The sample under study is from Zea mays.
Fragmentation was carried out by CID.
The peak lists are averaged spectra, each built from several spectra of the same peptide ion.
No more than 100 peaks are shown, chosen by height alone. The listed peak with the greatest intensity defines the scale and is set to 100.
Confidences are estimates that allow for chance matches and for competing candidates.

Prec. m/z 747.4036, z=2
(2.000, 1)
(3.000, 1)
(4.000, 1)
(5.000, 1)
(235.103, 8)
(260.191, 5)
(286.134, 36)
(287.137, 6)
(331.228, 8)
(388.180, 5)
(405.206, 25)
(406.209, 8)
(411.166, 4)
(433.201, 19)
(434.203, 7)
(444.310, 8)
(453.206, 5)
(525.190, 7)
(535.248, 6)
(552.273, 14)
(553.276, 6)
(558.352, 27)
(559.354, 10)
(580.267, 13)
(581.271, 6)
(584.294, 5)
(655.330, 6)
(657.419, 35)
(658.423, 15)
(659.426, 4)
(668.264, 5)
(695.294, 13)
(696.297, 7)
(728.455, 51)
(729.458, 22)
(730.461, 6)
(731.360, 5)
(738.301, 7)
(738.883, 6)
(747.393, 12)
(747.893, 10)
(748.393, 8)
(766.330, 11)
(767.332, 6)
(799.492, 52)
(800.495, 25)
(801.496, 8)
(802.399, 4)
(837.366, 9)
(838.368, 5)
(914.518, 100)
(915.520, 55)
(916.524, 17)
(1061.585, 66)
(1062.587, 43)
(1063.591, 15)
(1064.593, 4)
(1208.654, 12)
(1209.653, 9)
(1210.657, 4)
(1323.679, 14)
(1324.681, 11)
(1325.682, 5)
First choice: VADFFDAAVNLALK (confident, 99%)
Formula: C70H108N16O20
Monoisotopic mass: 1492.7926 Da
Matched intensity: 93%
Stretches of unproven order: V1-A2, L13-K14
Annotated peaks: y_9 = 914.52; y_10 = 1061.59; y_9 isotope = 915.52; y_8 = 799.49; y_7 = 728.46; y_10 isotope = 1062.59; b_3 = 286.13; y_6 = 657.42; y_5 = 558.35; y_8 isotope = 800.50; a_4 = 405.21; y_7 isotope = 729.46; b_4 = 433.20; y_9 2nd isotope = 916.52; y_6 isotope = 658.42; y_10 2nd isotope = 1063.59; a_5 = 552.27; y_12 = 1323.68; b_5 = 580.27; b_6 = 695.29; precursor 2+ = 747.39; y_11 = 1208.65; b_7 = 766.33; y_12 isotope = 1324.68; precursor 2+ isotope = 747.89; y_5 isotope = 559.35; y_11 isotope = 1209.65; b_8 = 837.37; y_3 = 331.23; y_4 = 444.31; a_4 isotope = 406.21; y_8 2nd isotope = 801.50; precursor 2+ 2nd isotope = 748.39; internal-DFFD = 525.19; b_6 isotope = 696.30; b_4 isotope = 434.20; precursor-NH3 2+ = 738.88; b_3 isotope = 287.14; b_7 isotope = 767.33; b_5 isotope = 581.27; y_7 2nd isotope = 730.46; a_5 isotope = 553.28; b_8 isotope = 838.37; y_12 2nd isotope = 1325.68; y_2 = 260.19; y_10 3rd isotope = 1064.59; y_6 2nd isotope = 659.43; y_11 2nd isotope = 1210.66